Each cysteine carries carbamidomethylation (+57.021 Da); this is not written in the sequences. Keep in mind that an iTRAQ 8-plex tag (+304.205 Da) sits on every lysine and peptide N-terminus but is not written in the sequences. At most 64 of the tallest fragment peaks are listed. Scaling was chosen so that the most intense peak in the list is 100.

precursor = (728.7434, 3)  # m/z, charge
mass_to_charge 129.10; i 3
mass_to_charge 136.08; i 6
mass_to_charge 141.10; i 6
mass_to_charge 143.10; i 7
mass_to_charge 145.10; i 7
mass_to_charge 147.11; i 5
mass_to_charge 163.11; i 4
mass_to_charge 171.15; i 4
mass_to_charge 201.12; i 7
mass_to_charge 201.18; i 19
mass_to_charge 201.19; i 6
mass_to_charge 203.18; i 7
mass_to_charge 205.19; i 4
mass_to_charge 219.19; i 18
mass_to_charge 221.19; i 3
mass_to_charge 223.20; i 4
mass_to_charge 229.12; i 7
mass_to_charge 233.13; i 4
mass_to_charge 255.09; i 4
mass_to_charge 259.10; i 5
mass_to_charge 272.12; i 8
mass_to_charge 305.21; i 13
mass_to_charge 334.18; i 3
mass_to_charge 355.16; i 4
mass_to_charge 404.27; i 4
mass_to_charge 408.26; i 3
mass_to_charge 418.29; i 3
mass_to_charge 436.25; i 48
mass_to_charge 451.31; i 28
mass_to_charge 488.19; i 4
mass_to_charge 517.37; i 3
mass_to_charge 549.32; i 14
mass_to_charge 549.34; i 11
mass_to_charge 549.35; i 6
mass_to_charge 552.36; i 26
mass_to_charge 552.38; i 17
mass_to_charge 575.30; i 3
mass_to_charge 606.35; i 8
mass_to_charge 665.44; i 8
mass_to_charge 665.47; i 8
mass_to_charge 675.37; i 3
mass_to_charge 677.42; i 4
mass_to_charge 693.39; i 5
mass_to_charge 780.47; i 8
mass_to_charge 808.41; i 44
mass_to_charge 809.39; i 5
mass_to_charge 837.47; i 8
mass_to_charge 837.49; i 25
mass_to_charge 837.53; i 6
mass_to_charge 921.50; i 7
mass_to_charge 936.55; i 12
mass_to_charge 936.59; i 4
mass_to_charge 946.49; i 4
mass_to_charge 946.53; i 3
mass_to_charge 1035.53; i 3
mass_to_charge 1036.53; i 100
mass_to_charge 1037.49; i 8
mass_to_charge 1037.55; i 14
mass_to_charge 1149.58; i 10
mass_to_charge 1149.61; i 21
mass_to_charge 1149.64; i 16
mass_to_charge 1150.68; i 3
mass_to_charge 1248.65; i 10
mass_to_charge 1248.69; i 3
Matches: {"MLGSDIDLVVGDITK": "almost certain"}
Modified residues: only the fixed ones
Elemental formula: C82[13C]14H166N22[15N]2O30S
Calculated monoisotopic mass: 2183.2333 Da
Error: -11.4 ppm
Share of listed intensity explained: 58%
Protein match: NADH:ubiquinone oxidoreductase intermediate-associated protein 30 domain-containing protein (Ahy_B10g106561, A0A444XBU1)
Organism: Arachis hypogaea
Neutral mass: 2183.208 Da
Stretches of unproven order: none
Annotated peaks:
DI-CO internal 201.12
DI internal 229.12
VGD internal 272.12
cleaved tag 305.21
a1 408.26
b1 436.25
y1 451.31
b2 549.34
y2 552.36
b3 606.35
y3 665.44
b4-H2O 675.37
b4 693.39
y4 780.47
b5 808.41
y5 837.49
b6 921.50
y6 936.55
b7 1036.53
b8 1149.61
b9 1248.69

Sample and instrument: The sample originates from Arachis hypogaea. The sample: run type: fraction series; material: shell; extract: high-pH reversed-phase peptide fraction; itraq channels: mixed treatment conditions. Digestion of the proteins employed trypsin. The instrument was TripleTOF 5600.